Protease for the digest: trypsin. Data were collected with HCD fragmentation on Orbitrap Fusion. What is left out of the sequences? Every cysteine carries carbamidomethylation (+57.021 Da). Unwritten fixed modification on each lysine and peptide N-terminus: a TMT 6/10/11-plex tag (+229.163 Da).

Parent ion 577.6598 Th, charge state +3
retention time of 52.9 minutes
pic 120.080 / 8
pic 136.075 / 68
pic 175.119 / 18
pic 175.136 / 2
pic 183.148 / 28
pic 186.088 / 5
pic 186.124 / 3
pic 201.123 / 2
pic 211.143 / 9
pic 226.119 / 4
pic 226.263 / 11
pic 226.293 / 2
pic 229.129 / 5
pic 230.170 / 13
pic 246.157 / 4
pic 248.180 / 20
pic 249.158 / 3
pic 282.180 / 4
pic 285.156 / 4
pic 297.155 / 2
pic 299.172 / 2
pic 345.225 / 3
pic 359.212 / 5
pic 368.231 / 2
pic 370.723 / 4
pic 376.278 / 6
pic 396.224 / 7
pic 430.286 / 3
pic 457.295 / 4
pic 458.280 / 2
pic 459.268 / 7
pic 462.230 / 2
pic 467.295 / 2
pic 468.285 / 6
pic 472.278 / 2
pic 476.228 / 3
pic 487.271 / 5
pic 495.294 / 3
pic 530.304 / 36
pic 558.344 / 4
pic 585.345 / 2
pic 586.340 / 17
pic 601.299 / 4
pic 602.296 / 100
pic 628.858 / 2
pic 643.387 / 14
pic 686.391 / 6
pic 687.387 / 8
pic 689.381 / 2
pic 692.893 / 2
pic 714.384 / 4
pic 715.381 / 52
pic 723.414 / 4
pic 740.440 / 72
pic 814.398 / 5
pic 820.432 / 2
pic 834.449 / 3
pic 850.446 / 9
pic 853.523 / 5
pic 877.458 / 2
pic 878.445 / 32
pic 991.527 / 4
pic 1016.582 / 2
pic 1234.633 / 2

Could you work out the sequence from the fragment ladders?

Precursor m/z 577.6598 at 3+ works out to 1729.958 Da neutral mass.

Take water plus a proton (19.018) as the start and read the y series from the C-terminus:
y1 175.119: +156.101 = R
y2 246.157: +71.038 = A
y3 345.225: +99.068 = V
y4 459.268: +114.043 = N
y5 530.304: +71.036 = A
y6 643.387: +113.083 = L/I
y7 740.440: +97.053 = P
y8 853.523: +113.083 = L/I
y9 1016.582: +163.059 = Y
What is left from the last y ion to MH+: 714.38 = a gap (residues unknown)

The b ladder begins at 1.007 (a proton) and is read from the N-terminus:
b1 359.212: +358.205 = E with the terminal +229.16
b2 487.271: +128.059 = Q
b3 602.296: +115.025 = D
b4 715.381: +113.085 = L/I
b5 878.445: +163.064 = Y
b6 991.527: +113.082 = L/I

Matched peptide: EQDIYLPIANVAR. Calculated mass: 1729.957 Da. Caveat: nothing in these steps tells L from I.

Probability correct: 0.99
Peak identities:
mz,ion
136.075,immonium Y
175.119,y1
183.148,int LP-28
186.088,int AN
211.143,int LP
229.129,y2-17
230.170,tag ion
246.157,y2
282.180,int PIA
285.156,int ANV
299.172,int IAN
345.225,y3
359.212,b1
370.723,y7^2
396.224,int PIAN
459.268,y4
487.271,b2
495.294,int PIANV
530.304,y5
602.296,b3
643.387,y6
687.387,a4
715.381,b4
723.414,y7-17
740.440,y7
850.446,a5
853.523,y8
878.445,b5
991.527,b6
1016.582,y9